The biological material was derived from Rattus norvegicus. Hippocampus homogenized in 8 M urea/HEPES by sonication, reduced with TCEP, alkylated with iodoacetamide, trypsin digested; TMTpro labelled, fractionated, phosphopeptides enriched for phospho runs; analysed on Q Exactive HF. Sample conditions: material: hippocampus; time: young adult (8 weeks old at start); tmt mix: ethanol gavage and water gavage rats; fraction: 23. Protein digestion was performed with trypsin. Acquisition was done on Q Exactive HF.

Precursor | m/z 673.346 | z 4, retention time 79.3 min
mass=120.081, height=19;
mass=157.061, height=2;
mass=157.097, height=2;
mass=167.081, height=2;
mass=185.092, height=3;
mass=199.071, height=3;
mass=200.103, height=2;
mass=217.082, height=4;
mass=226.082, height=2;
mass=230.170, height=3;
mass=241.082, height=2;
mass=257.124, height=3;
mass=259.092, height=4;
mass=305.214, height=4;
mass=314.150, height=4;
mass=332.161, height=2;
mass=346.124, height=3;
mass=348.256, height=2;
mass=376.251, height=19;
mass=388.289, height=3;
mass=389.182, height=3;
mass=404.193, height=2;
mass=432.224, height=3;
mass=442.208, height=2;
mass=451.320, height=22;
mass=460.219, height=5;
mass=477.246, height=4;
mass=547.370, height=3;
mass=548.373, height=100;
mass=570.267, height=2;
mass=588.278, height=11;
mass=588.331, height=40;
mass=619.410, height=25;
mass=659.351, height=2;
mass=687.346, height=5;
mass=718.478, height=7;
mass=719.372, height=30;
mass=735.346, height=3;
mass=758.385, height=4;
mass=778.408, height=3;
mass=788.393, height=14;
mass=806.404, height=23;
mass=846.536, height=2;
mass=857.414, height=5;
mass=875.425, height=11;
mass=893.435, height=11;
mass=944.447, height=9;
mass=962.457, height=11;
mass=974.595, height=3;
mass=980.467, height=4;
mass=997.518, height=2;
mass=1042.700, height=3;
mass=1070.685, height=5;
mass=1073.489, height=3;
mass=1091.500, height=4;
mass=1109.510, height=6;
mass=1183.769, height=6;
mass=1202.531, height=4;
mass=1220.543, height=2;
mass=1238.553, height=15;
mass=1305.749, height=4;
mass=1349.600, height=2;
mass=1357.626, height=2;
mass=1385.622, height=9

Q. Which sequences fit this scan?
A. (+304.21)-APDMSSSEEFPSFGAQVAPK(+304.21) 99%

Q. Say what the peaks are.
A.
- y1, 451.320
- y2, 548.373
- y3, 619.410
- y4, 718.478
- y5, 846.536
- y7, 974.595
- y10, 1305.749
- b1, 376.251
- b3, 588.331
- b4, 719.372
- b5, 806.404
- b6, 893.435
- b7, 980.467
- b8, 1109.510
- b9, 1238.553
- b10, 1385.622
- b5-H2O, 788.393
- b6-H2O, 875.425
- b7-H2O, 962.457
- b8-H2O, 1091.500
- b9-H2O, 1220.543
- a1, 348.256
- a5, 778.408
- a10, 1357.626
- internal PS-CO, 157.097
- internal PS-H2O, 167.081
- internal PS, 185.092
- internal SE-H2O, 199.071
- internal AQ, 200.103
- internal SE, 217.082
- internal EE-H2O, 241.082
- internal GAQ, 257.124
- internal EE, 259.092
- internal FPS-H2O, 314.150
- internal FPS, 332.161
- internal SEE, 346.124
- internal PSFG, 389.182
- internal FGAQ, 404.193
- internal PSFGA, 460.219
- internal PSFGAQ, 588.278
- imm. F, 120.081
- tag ion, 305.214